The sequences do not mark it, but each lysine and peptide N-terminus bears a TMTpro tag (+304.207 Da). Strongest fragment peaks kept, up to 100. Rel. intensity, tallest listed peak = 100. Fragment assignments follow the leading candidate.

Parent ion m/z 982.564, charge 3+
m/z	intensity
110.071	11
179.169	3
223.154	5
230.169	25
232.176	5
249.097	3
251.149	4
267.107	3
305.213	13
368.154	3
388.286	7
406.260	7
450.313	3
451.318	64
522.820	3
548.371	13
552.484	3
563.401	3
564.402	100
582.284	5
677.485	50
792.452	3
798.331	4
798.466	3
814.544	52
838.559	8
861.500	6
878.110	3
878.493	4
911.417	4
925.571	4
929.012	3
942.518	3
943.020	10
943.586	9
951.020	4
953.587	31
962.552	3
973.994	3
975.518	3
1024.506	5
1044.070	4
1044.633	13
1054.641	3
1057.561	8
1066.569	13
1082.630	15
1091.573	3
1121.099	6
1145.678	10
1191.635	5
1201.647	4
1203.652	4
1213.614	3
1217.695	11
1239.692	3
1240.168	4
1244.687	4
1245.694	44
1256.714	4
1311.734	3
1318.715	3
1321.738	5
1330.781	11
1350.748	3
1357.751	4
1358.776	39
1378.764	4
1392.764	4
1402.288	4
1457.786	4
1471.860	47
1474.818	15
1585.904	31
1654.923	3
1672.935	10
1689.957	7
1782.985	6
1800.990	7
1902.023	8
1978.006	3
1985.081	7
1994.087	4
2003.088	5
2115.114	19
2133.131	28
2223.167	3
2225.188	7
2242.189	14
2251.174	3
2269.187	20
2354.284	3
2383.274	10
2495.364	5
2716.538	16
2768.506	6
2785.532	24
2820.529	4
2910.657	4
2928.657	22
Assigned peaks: 451.318 (y1), 564.402 (y2), 677.485 (y3), 814.544 (y4), 943.586 (y5), 1044.633 (y6), 522.820 (y6(2+)), 1145.678 (y7), 1474.818 (y10), 406.260 (b1), 838.559 (b2), 953.587 (b3), 1082.630 (b4), 1245.694 (b5), 1358.776 (b6), 1471.860 (b7), 1585.904 (b8), 1672.935 (b9), 1800.990 (b10), 1902.023 (b11), 2003.088 (b12), 1066.569 (b13(2+)), 2269.187 (b14), 1191.635 (b15(2+)), 2495.364 (b16), 925.571 (y5-H2O), 1256.714 (y8-NH3), 1457.786 (y10-NH3), 1654.923 (b9-H2O), 1782.985 (b10-H2O), 942.518 (b11-H2O(2+)), 1985.081 (b12-H2O), 2115.114 (b13-NH3), 1057.561 (b13-H2O(2+)), 2251.174 (b14-H2O), 1054.641 (a4), 1217.695 (a5), 1330.781 (a6), 223.154 (internal HI-CO), 249.097 (internal EH-H2O), 251.149 (internal HI), 267.107 (internal EH), 368.154 (internal TEH), 110.071 (imm(H)), 305.213 (intact tag)
Best candidate: TKDEYLINSQTTEHIIK
How sure: firm
Mods: only the fixed ones; Formula: C113[13C]21H220N26[15N]6O40; From protein: Isoleucine--tRNA ligase, mitochondrial (Iars2, Q8BIJ6); Residues: 539-555; Precursor neutral mass: 2944.670 Da; Residues the ladder does not order: none

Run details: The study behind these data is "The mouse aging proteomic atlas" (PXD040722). The sample was prepared from Mus musculus. Tissue pulverised in liquid nitrogen; whole-tissue lysate in Laemmli buffer or low-soluble fraction after SDS/water washes; S-Trap trypsin digestion, TMT16plex labelling, high-pH RP fractionation; nano-LC C18 on Orbitrap Fusion Lumos, positive DDA. Experimental condition: strain: C57BL/6J; genotype: wild type; mixed in run: ages 6, 15, 24 and 30 months. enzyme=trypsin. For these measurements the instrument was Orbitrap Fusion Lumos.